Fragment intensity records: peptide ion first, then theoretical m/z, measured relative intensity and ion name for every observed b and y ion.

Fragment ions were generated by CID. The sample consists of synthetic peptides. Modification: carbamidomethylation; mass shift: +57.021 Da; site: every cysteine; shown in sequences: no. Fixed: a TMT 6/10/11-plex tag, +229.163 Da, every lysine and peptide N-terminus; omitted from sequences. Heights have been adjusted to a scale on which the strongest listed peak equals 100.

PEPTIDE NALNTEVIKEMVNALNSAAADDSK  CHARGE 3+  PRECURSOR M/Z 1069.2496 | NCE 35
```
344.213 [9] = b1
376.276 [27] = y1
382.703 [2] = y5²⁺
415.250 [5] = b2
463.308 [61] = y2
528.334 [9] = b3
554.278 [2] = y9²⁺
578.335 [48] = y3
642.377 [7] = b4
646.338 [5] = y11²⁺
693.362 [14] = y4
721.443 [27] = b9²⁺
743.425 [7] = b5
752.894 [5] = y13²⁺
764.399 [36] = y5
785.964 [45] = b10²⁺
818.414 [5] = y14²⁺
835.436 [34] = y6
851.484 [52] = b11²⁺
872.468 [23] = b6
882.935 [7] = y15²⁺
901.018 [52] = b12²⁺
906.473 [30] = y7
958.040 [93] = b13²⁺
971.536 [36] = b7
993.505 [84] = y8
1050.100 [55] = b15²⁺
1061.564 [25] = y16²⁺
1084.620 [16] = b8
1107.122 [30] = b16²⁺
1107.548 [80] = y9
1118.106 [16] = y17²⁺
1150.638 [25] = b17²⁺
1167.641 [20] = y18²⁺
1186.156 [45] = b18²⁺
1220.632 [23] = y10
1221.675 [61] = b19²⁺
1232.162 [11] = y19²⁺
1257.193 [11] = b20²⁺
1282.686 [18] = y20²⁺
1291.669 [25] = y11
1314.707 [57] = b21²⁺
1339.707 [14] = y21²⁺
1372.220 [100] = b22²⁺
1396.249 [16] = y22²⁺
1405.712 [23] = y12
1415.736 [14] = b23²⁺
1431.768 [27] = y23²⁺
1441.878 [7] = b9
1504.781 [11] = y13
1570.921 [2] = b10
1635.821 [9] = y14
1701.961 [2] = b11
1764.864 [7] = y15
1801.029 [11] = b12
1986.109 [2] = b14
```

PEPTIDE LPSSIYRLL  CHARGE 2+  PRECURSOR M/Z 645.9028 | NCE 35
```
343.254 [41] = b1
523.813 [29] = b7²⁺
527.339 [2] = b3
564.350 [2] = y4
580.355 [5] = b8²⁺
614.371 [5] = b4
677.434 [1] = y5
727.455 [17] = b5
764.466 [2] = y6
851.499 [2] = y7
890.518 [5] = b6
948.551 [100] = y8
```

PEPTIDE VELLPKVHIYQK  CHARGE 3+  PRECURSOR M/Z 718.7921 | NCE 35
```
329.239 [6] = b1
376.276 [38] = y1
458.281 [38] = b2
459.274 [6] = y5²⁺
504.334 [12] = y2
569.884 [25] = b6²⁺
571.365 [25] = b3
619.418 [44] = b7²⁺
667.398 [69] = y3
684.449 [44] = b4
687.437 [100] = y7²⁺
735.964 [69] = y8²⁺
744.489 [19] = b9²⁺
780.482 [25] = y4
781.502 [19] = b5
792.505 [25] = y9²⁺
826.021 [25] = b10²⁺
849.048 [12] = y10²⁺
890.050 [12] = b11²⁺
913.569 [31] = y11²⁺
917.541 [25] = y5
```